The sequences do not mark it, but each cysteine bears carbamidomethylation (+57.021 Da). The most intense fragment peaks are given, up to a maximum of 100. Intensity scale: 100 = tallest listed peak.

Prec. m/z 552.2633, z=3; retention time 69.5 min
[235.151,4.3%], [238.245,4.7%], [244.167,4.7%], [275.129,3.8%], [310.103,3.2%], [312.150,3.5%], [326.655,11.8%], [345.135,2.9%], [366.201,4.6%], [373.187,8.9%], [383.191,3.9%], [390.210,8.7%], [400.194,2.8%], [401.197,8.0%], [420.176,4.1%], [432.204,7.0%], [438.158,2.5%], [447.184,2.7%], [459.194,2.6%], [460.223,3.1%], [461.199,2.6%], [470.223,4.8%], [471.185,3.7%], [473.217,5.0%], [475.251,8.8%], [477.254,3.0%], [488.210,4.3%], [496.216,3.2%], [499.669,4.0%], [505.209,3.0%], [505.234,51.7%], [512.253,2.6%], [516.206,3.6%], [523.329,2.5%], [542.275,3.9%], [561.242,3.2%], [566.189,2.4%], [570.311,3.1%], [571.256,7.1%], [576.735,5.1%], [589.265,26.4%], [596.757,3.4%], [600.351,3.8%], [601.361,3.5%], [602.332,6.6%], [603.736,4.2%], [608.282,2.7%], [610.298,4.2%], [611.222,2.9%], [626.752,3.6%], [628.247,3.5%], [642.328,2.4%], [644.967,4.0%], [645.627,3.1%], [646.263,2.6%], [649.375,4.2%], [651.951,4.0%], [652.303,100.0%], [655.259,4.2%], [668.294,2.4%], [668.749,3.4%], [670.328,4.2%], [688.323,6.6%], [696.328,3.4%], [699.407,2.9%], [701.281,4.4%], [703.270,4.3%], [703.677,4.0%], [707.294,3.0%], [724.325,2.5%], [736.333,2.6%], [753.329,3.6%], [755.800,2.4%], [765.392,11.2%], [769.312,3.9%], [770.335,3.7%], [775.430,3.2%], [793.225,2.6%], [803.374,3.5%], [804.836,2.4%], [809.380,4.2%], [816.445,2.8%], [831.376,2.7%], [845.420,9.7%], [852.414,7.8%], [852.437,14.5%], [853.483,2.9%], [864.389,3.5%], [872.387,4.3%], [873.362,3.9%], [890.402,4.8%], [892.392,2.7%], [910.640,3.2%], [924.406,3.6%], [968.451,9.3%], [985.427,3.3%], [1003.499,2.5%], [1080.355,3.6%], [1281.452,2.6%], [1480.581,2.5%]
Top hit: MLQESVDSLFDNTR
Reliability: almost certain
Next best: none found
Formula: C69H111N19O26S
Matched intensity: 46%
Source protein: DNA-directed RNA polymerase subunit beta' (rpoC, A5FIJ4)
Position in protein: 319-332
Organism: Flavobacterium johnsoniae
Residues whose order the peaks leave open: M1-Q3, E4-S5, N12-R14
Peak identities: {"y5": 652.303, "y4": 505.234, "b5": 589.265, "y5 2+": 326.655, "y6": 765.392, "b3": 373.187, "y3": 390.210, "y7": 852.414, "b5-H2O": 571.256, "b6": 688.323, "b8": 890.402, "y4-NH3": 488.210, "b8-H2O": 872.387, "b6-H2O": 670.328, "y6 2+": 383.191, "b8-NH3": 873.362, "b7": 803.374}

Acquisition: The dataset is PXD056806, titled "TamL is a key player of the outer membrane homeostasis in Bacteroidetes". Biological source: Flavobacterium johnsoniae. The sample: medium: CYE medium. The peptides result from digestion with trypsin. Instrument for these spectra: timsTOF Pro.